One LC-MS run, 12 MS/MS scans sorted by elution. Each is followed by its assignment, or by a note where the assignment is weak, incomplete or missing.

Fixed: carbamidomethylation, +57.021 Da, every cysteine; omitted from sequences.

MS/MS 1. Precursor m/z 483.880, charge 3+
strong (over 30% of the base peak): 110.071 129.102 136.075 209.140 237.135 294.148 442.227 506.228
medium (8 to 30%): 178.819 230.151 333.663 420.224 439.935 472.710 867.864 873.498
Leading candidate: HVEGKDYDPDM[Oxidation]K [90%]
Molecular formula: C61H92N16O23S
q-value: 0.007
Protein's organism: Rhizobium johnstonii
Observed mass: 1448.618 Da
Residues the ladder does not order: H1-V2, E3-D6, Y7-D8, P9-D10, M11-K12
Peak identities: 110.071 imm(H), 129.102 y1-18, 136.075 imm(Y), 209.140 a2, 230.151 y2-64, 237.135 b2, 294.148 y2, 333.663 b6^2, 442.227 y4-64, 472.710 b8^2, 506.228 y4

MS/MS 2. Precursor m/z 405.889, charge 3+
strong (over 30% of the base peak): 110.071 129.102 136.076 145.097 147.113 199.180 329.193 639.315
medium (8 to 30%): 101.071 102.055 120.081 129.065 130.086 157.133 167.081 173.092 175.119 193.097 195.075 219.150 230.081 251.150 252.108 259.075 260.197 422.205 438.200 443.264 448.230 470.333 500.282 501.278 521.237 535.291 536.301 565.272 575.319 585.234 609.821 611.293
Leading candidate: KLM[Oxidation]EQQLPGR [60%] or something unlisted [40%]
Observed mass: 1214.645 Da
Peak identities: 101.071 imm(Q), 102.055 imm(E), 175.119 y1, 329.193 y3

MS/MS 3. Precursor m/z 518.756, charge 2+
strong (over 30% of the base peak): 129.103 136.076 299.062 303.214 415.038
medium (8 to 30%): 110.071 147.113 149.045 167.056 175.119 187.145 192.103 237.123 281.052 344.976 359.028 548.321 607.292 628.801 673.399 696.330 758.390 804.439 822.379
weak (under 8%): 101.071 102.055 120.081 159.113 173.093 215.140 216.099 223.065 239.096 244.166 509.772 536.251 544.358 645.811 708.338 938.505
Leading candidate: LTNTADM[Oxidation]VR [90%]
Molecular formula: C41H73N13O16S
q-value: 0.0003
Protein's organism: Rhizobium johnstonii
Observed mass: 1035.497 Da
Residues the ladder does not order: L1-T2, D6-V8
Peak identities: 175.119 y1, 187.145 a2, 215.140 b2, 536.251 y4, 607.292 y5, 708.338 y6, 822.379 y7

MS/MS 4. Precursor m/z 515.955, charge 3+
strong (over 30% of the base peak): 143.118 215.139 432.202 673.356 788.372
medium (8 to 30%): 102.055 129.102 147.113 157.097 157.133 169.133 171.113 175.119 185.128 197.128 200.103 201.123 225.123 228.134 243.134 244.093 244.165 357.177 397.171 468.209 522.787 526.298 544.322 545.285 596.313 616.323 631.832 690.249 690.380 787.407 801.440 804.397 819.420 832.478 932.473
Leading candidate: GIIAASTLEGGKETAK [90%]
Molecular formula: C66H116N18O24
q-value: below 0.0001
Protein's organism: Rhizobium johnstonii
Observed mass: 1544.843 Da
Residues the ladder does not order: G1-I2, A5-L8, G10-A15
Peak identities: 102.055 imm(E), 129.102 y1-18, 143.118 a2, 147.113 y1, 171.113 b2, 201.123 y2-17, 244.093 internal EGG, 357.177 internal LEGG, 596.313 y12^2, 631.832 y13^2, 673.356 y7-17, 690.380 y7, 819.420 y8

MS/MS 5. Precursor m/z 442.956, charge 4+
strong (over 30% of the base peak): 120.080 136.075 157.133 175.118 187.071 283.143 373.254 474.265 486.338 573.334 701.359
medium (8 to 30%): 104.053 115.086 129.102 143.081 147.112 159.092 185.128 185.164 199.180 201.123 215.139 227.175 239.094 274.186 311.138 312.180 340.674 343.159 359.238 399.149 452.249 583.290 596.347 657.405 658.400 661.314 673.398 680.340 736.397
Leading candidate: LSDSVASDFWPHDHR [90%]
Molecular formula: C78H109N23O25
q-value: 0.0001
Observed mass: 1767.795 Da
Residues the ladder does not order: L1-S2, D3-W10, P11-D13
Peak identities: 120.080 imm(F), 159.092 imm(W), 175.118 y1, 201.123 b2, 312.180 y2, 661.314 y5
Another precursor seems to contribute: FYVDAIR (2+), giving 311.138 b2, 359.238 y3, 474.265 y4, 573.334 y5, 736.397 y6

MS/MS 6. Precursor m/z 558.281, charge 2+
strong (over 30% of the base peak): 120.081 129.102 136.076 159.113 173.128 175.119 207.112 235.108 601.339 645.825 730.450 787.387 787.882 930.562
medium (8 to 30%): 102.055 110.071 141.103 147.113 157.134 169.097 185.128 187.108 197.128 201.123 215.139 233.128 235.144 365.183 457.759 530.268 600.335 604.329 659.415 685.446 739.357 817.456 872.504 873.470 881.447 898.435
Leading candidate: YAANAFLAM[Oxidation]K [90%]
Molecular formula: C51H78N12O14S
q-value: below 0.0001
Observed mass: 1114.547 Da
Residues the ladder does not order: Y1-A2, A3-L7, A8-M9
Peak identities: 120.081 imm(F), 129.102 y1-18, 136.076 imm(Y), 147.113 y1, 207.112 a2, 235.108 b2, 365.183 y3, 817.456 y8-64, 881.447 y8

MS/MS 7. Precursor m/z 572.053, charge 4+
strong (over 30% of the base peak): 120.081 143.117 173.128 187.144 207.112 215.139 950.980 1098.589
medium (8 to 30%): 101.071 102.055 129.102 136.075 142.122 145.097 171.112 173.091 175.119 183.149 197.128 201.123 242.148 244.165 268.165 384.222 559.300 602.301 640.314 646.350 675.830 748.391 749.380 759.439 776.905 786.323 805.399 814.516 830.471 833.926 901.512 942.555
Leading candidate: LTAVSFNGPDGKPLTLDHFAGK [90%]
Molecular formula: C104H161N27O31
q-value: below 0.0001
Observed mass: 2284.183 Da
Residues the ladder does not order: L1-T2, A3-V4, S5-F6, P9-K12, P13-D17, H18-K22
Peak identities: 120.081 imm(F), 129.102 y1-18, 187.144 a2, 197.128 b2-18, 215.139 b2, 268.165 b3-18, 559.300 y5, 748.391 y14^2, 776.905 y15^2, 833.926 y16^2, 950.980 y18^2, 1098.589 y10
Another precursor seems to contribute: AGIAAIEAITGR (2+), giving 175.119 y1, 242.148 b3, 384.222 b5, 646.350 y6, 830.471 y8, 901.512 y9

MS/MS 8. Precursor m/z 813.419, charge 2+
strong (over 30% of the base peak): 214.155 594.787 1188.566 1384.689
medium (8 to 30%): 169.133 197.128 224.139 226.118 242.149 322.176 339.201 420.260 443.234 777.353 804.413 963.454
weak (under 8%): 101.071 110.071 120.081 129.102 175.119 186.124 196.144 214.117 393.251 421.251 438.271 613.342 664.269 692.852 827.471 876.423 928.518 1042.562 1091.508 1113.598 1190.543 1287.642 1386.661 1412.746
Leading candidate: QLPVPQSVLECAER [99%]
Molecular formula: C69H116N20O23S
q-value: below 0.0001
Observed mass: 1624.823 Da
Residues the ladder does not order: Q1-L2, E10-E13
Peak identities: 101.071 a1, 169.133 internal PV-28, 175.119 y1, 197.128 internal PV, 214.155 a2, 224.139 b2-18, 226.118 internal PQ, 242.149 b2, 322.176 b3-17, 339.201 b3, 420.260 b4-18, 438.271 b4, 594.787 y10^2, 664.269 y5, 692.852 y12^2, 777.353 y6, 804.413 precursor-18^2, 876.423 y7, 963.454 y8, 1091.508 y9, 1188.566 y10, 1287.642 y11, 1384.689 y12
Another precursor seems to contribute: NVADLANTTIGLPNGR (2+), giving 214.117 b2, 443.234 y4, 613.342 y6, 827.471 y8, 928.518 y9, 1042.562 y10, 1113.598 y11, 1412.746 y14

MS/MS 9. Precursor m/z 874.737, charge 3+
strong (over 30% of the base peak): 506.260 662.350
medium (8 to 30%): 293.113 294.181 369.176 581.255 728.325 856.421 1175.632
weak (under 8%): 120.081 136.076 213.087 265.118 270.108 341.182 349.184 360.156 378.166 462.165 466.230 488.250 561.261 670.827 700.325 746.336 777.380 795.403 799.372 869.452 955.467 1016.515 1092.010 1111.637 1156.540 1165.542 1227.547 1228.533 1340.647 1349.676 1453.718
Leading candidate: YEFGTDGDGNIILADEIHTPDSSR [90%]
Molecular formula: C112H168N30O43
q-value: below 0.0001
Observed mass: 2621.189 Da
Residues the ladder does not order: Y1-E2, G4-D6, G7-D8, G9-I11, D15-I17, H18-T19, P20-D21, S22-R24
Peak identities: 120.081 imm(F), 136.076 imm(Y), 265.118 a2, 293.113 b2, 349.184 y3, 561.261 y5, 670.827 y12^2, 799.372 y7, 869.452 y16^2, 955.467 y18^2, 1092.010 y21^2, 1156.540 y10, 1165.542 y22^2, 1227.547 y11, 1340.647 y12, 1453.718 y13

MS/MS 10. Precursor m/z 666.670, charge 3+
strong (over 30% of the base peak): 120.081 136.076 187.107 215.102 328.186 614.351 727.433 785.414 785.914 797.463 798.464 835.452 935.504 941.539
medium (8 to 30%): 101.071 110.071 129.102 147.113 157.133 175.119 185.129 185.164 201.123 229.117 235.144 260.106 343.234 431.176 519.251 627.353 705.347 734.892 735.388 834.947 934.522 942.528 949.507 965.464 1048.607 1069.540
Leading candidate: SDIDIQDNGVDVIEAAPVK [90%]
Molecular formula: C85H140N22O33
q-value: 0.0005
Observed mass: 1996.988 Da
Residues the ladder does not order: S1-D4, I5-V10, D11-V12, E14-A16, P17-V18
Peak identities: 101.071 imm(Q), 129.102 y1-18, 147.113 y1, 343.234 y3, 431.176 b4, 614.351 y6, 727.433 y7, 941.539 y9

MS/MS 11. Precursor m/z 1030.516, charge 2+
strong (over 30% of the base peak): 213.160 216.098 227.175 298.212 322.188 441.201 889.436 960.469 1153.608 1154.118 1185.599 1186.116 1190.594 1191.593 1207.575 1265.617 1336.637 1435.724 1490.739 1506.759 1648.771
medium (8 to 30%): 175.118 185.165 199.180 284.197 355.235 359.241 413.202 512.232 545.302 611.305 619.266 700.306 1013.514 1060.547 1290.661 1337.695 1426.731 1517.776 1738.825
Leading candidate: IPDDIAVASFDNQVEIASR [45%] or IPDDIAVASFDNQVELASR [45%]
The I/L forms fit the peaks equally well.
Observed mass: 2059.017 Da
Peak identities for the leading candidate: 175.118 y1, 413.202 a4, 441.201 b4, 1013.514 y9-18, 1265.617 y11, 1336.637 y12, 1435.724 y13, 1506.759 y14
Another precursor seems to contribute: LIALGDADVMVAGGTESPVSR (2+), giving 227.175 b2, 298.212 b3, 545.302 y5, 889.436 y9, 1190.594 y12

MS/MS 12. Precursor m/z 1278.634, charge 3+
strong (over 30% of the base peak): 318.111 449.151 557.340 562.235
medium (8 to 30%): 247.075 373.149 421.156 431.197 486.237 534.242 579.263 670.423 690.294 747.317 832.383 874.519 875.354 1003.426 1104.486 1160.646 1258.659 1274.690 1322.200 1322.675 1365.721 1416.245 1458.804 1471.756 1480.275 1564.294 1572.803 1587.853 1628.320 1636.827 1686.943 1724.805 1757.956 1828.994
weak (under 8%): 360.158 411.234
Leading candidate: AMDMIQGQQTSGATSIAQWAAVEALNGTQGFIPANKK [99%]
Molecular formula: C165H265N47O54S2
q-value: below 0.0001
Protein's organism: Rhizobium johnstonii
Observed mass: 3832.880 Da
Residues the ladder does not order: A1-D3, G12-W19, A24-L25, G27-Q29, G30-F31, P33-K37
Peak identities: 247.075 internal MD, 318.111 b3, 360.158 internal DMI, 411.234 internal PANK, 421.156 a4, 449.151 b4, 534.242 a5, 557.340 y5, 562.235 b5, 670.423 y6, 690.294 b6, 747.317 b7, 874.519 y8, 1003.426 b9, 1104.486 b10, 1160.646 y11, 1274.690 y12, 1322.200 y26^2, 1365.721 y27^2, 1416.245 y28^2, 1458.804 y14, 1471.756 y29-17^2, 1480.275 y29^2, 1564.294 y31-17^2, 1572.803 y31^2, 1587.853 y15, 1628.320 y32-17^2, 1636.827 y32^2, 1686.943 y16, 1757.956 y17, 1828.994 y18

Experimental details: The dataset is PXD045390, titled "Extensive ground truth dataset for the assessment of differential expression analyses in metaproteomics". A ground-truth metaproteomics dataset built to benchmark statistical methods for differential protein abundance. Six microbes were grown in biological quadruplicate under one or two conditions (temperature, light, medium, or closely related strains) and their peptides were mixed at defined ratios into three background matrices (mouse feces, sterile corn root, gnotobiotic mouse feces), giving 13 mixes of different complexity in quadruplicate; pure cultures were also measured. The digest was prepared with trypsin. Measured on Orbitrap Exploris 480 (HCD).